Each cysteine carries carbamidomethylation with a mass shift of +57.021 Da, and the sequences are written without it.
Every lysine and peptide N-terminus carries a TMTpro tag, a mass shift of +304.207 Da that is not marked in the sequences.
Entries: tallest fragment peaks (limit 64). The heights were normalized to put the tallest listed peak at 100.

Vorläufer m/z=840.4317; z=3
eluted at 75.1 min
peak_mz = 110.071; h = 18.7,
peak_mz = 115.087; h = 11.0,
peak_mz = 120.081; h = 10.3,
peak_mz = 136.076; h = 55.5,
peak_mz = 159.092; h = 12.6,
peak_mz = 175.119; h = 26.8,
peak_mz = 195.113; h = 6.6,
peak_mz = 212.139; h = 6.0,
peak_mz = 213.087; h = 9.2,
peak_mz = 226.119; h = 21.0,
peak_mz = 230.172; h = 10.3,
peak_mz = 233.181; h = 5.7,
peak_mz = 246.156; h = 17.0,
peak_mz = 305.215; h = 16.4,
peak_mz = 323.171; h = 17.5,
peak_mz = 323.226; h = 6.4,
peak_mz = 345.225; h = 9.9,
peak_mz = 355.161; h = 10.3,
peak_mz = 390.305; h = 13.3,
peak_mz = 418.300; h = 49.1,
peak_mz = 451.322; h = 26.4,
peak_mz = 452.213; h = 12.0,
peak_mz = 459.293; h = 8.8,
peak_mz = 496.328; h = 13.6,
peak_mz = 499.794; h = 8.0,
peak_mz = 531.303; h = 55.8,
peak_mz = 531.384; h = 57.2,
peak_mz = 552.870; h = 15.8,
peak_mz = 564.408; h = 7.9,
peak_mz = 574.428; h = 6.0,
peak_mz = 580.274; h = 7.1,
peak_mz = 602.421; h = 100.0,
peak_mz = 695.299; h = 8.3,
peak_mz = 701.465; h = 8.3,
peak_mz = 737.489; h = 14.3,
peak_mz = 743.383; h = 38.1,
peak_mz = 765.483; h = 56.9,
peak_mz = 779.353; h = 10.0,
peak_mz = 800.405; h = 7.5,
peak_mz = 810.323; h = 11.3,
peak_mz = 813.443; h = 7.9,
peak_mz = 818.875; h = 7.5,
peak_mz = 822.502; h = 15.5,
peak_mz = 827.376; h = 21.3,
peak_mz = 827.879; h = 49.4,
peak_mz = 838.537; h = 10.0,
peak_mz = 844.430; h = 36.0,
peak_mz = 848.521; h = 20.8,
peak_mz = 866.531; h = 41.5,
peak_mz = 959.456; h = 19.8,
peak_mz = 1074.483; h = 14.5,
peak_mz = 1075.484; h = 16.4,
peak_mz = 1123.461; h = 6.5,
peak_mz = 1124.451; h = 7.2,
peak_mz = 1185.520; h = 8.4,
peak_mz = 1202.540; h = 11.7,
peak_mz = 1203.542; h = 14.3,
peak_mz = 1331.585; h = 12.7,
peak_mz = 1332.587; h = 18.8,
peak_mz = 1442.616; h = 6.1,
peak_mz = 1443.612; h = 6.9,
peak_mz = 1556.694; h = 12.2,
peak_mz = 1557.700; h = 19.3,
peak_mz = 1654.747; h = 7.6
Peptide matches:
* LLAYTPPQEQDDTPDWVAR - 0.99
Chemical formula: C107[13C]7H172N26[15N]2O36; Theoretical neutral mass: 2518.2665 Da; Error: +2.7 ppm; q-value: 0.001; From protein: Amidophosphoribosyltransferase (PPAT, Q06203); Order not shown by the fragments: P7-Q8, P14-D15
Annotation: 602.421 = b3, 531.384 = b2, 765.483 = b4, 531.303 = y4, 136.076 = immonium Y, 418.300 = b1, 866.531 = b5, 743.383 = y6, 844.430 = y7, 175.119 = y1, 827.376 = y14^2, 226.119 = int PQ, 848.521 = b5-H2O, 959.456 = y8, 1557.700 = y13 13C, 1332.587 = y11 13C, 323.171 = int PPQ, 246.156 = y2, 305.215 = cleaved tag, 1075.484 = y9 13C, 1074.483 = y9, 1203.542 = y10 13C, 737.489 = a4, 390.305 = a1, 1331.585 = y11, 159.092 = immonium W, 1556.694 = y13, 452.213 = int PPQE, 1202.540 = y10, 355.161 = int PQE, 838.537 = a5, 345.225 = y3, 213.087 = int PD, 1185.520 = y10-NH3, 695.299 = int PPQEQD, 580.274 = int PPQEQ, 1443.612 = y12-NH3 13C, 195.113 = int PP, 1442.616 = y12-NH3, 574.428 = a3

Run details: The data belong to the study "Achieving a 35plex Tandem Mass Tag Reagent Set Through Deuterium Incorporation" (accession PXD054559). Taxonomy: Homo sapiens. Sample conditions: material: cells. The protein sample was treated with trypsin for digestion. MS2 fragmentation method: HCD.